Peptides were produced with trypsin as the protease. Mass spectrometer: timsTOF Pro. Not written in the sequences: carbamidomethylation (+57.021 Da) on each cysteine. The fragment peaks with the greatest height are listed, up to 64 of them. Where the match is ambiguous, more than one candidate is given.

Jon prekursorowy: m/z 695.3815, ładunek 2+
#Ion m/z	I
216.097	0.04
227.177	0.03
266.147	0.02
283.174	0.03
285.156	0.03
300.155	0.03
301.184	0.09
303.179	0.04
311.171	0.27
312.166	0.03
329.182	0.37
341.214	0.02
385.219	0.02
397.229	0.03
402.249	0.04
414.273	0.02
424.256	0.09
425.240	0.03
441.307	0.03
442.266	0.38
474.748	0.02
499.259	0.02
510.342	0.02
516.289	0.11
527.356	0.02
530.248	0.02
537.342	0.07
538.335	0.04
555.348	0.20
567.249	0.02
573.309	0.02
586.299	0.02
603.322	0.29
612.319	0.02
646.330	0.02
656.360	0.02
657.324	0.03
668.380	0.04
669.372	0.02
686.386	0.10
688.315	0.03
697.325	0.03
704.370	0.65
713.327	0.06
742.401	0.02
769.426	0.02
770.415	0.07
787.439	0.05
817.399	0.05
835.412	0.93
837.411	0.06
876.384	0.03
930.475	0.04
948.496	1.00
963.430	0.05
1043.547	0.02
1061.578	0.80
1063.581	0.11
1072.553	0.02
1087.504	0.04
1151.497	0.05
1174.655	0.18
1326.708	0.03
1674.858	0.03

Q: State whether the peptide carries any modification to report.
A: The answer is no.

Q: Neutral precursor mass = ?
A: Take the m/z, subtract 1.00728, multiply what remains by 2, and you get 1388.748 Da.

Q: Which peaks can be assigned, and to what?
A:
- 303.179: y3 +GAR
- 402.249: y4 +V
- 516.289: y5 +N
- 603.322: y6 +S
- 704.370: y7 +T
- 835.412: y8 +M
- 948.496: y9 +I
- 474.748: y9++
- 1061.578: y10 +I
- 1174.655: y11 +I
- 216.097: b2 +NT
- 329.182: b3 +I
- 442.266: b4 +I
- 555.348: b5 +I
- 686.386: b6 +M
- 787.439: b7 +T
- 385.219: y4-NH3
- 499.259: y5-NH3
- 586.299: y6-NH3
- 817.399: y8-H2O
- 930.475: y9-H2O
- 311.171: b3-H2O
- 424.256: b4-H2O
- 425.240: b4-NH3
- 537.342: b5-H2O
- 668.380: b6-H2O
- 669.372: b6-NH3
- 769.426: b7-H2O
- 770.415: b7-NH3
- 301.184: a3
- 414.273: a4
- 527.356: a5
- 227.177: internal-II
- 441.307: internal-TIII

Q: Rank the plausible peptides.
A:
1. NTIIIMTSNVGAR (0.99)

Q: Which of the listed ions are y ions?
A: y3, y4, y5, y6, y7, y8, y9, y10 and y11.

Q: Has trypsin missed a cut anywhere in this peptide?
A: Zero.

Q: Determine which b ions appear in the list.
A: b2, b3, b4, b5, b6 and b7.

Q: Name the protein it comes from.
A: Clp protease ClpC (BKM63_13880, A0A1J7BSE1), residues 681 to 693; number of other genes with the same peptide: 1.